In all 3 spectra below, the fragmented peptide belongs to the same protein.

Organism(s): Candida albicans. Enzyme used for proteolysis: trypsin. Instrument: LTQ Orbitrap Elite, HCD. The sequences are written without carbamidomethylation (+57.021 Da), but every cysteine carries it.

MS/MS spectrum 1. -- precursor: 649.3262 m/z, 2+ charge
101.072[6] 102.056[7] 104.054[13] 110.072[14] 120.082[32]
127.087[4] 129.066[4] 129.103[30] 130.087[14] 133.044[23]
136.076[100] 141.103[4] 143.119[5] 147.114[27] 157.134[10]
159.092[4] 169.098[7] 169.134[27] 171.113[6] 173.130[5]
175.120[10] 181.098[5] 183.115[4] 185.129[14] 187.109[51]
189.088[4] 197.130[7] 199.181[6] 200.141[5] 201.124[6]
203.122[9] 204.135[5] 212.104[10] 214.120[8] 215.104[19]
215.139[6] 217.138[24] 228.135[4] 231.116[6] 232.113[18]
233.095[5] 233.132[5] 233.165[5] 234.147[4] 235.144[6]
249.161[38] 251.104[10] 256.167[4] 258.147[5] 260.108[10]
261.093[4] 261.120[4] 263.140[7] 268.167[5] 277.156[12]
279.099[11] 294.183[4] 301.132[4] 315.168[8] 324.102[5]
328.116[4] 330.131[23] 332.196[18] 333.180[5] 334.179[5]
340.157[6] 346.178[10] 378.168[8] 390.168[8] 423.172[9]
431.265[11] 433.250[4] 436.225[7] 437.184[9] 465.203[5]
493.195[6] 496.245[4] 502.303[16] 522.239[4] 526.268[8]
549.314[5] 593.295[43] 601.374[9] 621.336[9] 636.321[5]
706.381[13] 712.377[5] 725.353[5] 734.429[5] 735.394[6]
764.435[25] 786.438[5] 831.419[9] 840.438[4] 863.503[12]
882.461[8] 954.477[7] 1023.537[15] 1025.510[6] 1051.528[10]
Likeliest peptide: DVDYVIPYEGK, probability 90%
Peak annotations:
102.056,imm E
129.103,y1-H2O
130.087,y1-NH3
136.076,imm Y
147.114,y1
187.109,a2
204.135,y2
215.104,b2
315.168,y3-H2O
330.131,b3
333.180,y3
378.168,VDY internal
390.168,PYE internal
465.203,a4
493.195,b4
496.245,y4
593.295,y5
706.381,y6

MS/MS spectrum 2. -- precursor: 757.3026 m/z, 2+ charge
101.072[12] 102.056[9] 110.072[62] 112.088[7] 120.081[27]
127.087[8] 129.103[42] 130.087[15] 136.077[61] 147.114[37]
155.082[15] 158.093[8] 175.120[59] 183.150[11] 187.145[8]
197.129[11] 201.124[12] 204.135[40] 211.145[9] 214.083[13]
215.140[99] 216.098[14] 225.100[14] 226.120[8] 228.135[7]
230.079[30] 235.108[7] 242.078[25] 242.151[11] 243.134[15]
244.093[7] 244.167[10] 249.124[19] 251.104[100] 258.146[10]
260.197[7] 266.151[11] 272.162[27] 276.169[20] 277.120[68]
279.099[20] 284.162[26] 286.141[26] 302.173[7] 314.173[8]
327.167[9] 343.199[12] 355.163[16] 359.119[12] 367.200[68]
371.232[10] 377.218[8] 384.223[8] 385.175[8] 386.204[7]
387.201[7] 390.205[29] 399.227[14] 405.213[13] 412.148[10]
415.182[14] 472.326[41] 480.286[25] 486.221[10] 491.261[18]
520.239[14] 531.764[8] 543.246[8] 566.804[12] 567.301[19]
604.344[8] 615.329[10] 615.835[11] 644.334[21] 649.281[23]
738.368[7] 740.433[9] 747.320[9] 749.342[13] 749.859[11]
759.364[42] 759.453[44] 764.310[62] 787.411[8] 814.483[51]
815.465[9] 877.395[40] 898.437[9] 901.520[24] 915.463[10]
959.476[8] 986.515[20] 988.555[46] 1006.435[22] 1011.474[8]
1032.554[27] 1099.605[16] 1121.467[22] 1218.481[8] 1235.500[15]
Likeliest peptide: DYNDEIDEDETR, probability 99%
Peak annotations:
102.056,imm E
112.088,imm R-NH3
136.077,imm Y
158.093,y1-NH3
175.120,y1
251.104,a2
276.169,y2
279.099,b2
359.119,NDE internal
387.201,y3-H2O
405.213,y3
520.239,y4
649.281,y5
764.310,y6
877.395,y7
1006.435,y8
1121.467,y9
1218.481,y10-NH3
1235.500,y10

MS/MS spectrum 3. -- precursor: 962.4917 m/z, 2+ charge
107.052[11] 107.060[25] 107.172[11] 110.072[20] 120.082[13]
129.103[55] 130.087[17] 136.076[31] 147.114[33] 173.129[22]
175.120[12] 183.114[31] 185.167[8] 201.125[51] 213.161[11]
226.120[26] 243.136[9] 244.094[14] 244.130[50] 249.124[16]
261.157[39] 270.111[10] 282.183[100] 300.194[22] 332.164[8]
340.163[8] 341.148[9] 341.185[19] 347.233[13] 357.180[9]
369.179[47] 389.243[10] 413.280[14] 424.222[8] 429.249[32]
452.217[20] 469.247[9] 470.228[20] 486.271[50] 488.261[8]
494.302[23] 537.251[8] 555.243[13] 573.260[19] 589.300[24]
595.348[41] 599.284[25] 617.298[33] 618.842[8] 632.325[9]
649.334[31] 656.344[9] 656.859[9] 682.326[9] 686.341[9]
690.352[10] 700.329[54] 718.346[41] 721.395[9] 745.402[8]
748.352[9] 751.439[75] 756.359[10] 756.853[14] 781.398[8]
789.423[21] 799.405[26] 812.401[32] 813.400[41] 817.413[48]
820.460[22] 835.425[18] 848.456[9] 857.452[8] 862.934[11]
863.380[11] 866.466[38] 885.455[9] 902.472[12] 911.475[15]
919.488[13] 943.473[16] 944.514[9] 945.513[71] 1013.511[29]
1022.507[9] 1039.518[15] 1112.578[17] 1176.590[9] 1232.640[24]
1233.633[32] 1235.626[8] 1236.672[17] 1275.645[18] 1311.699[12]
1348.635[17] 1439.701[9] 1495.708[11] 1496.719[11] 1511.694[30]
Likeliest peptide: VTVLYDGHQVYYGPANK, probability 99%
Peak annotations:
110.072,imm H
129.103,y1-H2O
130.087,y1-NH3
136.076,imm Y
147.114,y1
173.129,a2
183.114,b2-H2O
201.125,b2
226.120,GPA internal
244.130,y2-NH3
261.157,y2
282.183,b3-H2O
300.194,b3
340.163,GPAN internal
413.280,b4
429.249,y4
469.247,y5-NH3
486.271,y5
649.334,y6
756.359,y13++
812.401,y7
857.452,a8
885.455,b8
911.475,y8
1013.511,b9
1022.507,y9-NH3
1039.518,y9
1112.578,b10
1176.590,y10
1275.645,b11
1348.635,y12
1511.694,y13

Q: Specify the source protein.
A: ATP-binding cassette transporter (SNQ2, A0A1D8PQ95).

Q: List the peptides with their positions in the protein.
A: VTVLYDGHQVYYGPANK (361-377), DYNDEIDEDETR (444-455), DVDYVIPYEGK (849-859).

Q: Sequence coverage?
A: Residues covered: 40; residues in the protein: 1495; coverage: 3%.